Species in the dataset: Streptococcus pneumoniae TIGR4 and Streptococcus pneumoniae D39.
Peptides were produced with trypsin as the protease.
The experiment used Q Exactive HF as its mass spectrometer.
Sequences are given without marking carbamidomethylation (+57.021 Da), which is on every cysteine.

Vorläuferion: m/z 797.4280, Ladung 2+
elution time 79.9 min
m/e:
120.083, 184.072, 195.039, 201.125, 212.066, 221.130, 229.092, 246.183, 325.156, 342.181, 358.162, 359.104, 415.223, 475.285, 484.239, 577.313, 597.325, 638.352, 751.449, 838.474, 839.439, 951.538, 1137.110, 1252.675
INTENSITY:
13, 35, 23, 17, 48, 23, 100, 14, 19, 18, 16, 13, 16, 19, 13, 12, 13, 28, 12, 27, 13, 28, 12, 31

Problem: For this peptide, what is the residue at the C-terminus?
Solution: K, that is, lysine.

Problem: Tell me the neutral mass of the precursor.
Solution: 1592.841 Da, i.e. (m/z − 1.00728) × 2.

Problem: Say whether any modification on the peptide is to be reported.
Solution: No modification to report.

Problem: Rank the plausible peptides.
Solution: NNISDVLSIYTQVK, 99%

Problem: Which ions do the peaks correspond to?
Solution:
229.092 b2
212.066 b2-NH3
1252.675 y11
638.352 y5
951.538 y8
838.474 y7
475.285 y4
325.156 b3-NH3
342.181 b3
201.125 int IS
415.223 int ISDV
246.183 y2
751.449 y6

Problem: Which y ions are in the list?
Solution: y2, y4, y5, y6, y7, y8 and y11.

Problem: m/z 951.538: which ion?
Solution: For m/z 951.538, the assignment is y8: the last 8 residues (LSIYTQVK), charge 1+.

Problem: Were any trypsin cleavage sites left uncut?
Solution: Zero.

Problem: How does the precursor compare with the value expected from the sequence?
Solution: m/z calculated: 797.4278. Resulting error: +0.3 ppm.